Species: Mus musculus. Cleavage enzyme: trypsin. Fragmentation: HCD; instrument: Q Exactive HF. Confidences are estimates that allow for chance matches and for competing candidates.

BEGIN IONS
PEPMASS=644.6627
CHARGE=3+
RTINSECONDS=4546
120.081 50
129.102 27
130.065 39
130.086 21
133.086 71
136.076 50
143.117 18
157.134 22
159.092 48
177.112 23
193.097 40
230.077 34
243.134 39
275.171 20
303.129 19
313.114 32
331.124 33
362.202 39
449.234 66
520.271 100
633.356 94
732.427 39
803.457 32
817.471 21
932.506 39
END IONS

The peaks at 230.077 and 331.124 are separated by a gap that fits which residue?
The difference is 101.047, which corresponds to threonine (T), residue mass 101.048.

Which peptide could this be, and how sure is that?
DNTLQEWLEAVLASSQK
Assignment confidence: 0.99

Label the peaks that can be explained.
[(129.102, "y(1)-H2O"), (130.086, "y(1)-NH3"), (159.092, "immonium W"), (230.077, "b(2)"), (243.134, "internal LE"), (275.171, "y(2)"), (303.129, "a(3)"), (313.114, "b(3)-H2O"), (331.124, "b(3)"), (362.202, "y(3)"), (449.234, "y(4)"), (520.271, "y(5)"), (633.356, "y(6)"), (732.427, "y(7)"), (803.457, "y(8)"), (932.506, "y(9)")]

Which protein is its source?
Protein FAM151A (Fam151a, Q8QZW3), residues 126 to 142.